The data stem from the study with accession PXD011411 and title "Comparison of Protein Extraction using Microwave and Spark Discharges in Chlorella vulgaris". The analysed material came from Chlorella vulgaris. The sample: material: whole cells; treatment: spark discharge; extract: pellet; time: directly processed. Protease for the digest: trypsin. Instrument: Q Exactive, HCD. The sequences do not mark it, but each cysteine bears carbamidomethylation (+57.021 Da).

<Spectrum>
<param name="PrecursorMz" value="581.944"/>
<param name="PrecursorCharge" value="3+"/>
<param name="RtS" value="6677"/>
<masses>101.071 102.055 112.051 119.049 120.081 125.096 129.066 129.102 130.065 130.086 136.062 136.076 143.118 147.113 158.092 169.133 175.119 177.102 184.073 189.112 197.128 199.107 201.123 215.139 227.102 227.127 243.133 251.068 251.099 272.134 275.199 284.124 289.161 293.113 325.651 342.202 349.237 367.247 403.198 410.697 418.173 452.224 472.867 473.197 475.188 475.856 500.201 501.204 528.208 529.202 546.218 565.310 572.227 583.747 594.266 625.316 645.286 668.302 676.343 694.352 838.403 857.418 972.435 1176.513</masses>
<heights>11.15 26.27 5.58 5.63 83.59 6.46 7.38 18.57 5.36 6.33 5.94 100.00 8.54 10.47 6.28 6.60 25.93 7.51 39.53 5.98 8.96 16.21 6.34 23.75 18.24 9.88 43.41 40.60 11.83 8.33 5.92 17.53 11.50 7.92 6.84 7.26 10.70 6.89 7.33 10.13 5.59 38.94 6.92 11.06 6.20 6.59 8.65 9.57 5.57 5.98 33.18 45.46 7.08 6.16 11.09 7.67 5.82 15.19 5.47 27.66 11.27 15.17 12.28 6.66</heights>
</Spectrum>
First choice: IEVPEGFDYELYNR - confident, 99%
Intensity explained: 60%
Taxon: Chlorella vulgaris
Explained peaks:
m/z 102.06: E immonium
m/z 120.08: F immonium
m/z 136.08: Y immonium
m/z 158.09: y1-NH3
m/z 169.13: internal VP-CO
m/z 175.12: y1
m/z 197.13: internal VP
m/z 199.11: internal PE-CO
m/z 215.14: a2
m/z 227.10: internal PE
m/z 243.13: b2
m/z 272.13: y2-NH3
m/z 284.12: internal PEG
m/z 289.16: y2
m/z 293.11: internal YE
m/z 342.20: b3
m/z 452.22: y3
m/z 546.22: internal PEGFD
m/z 565.31: y4
m/z 625.32: b6
m/z 676.34: y5-H2O
m/z 694.35: y5
m/z 857.42: y6
m/z 972.44: y7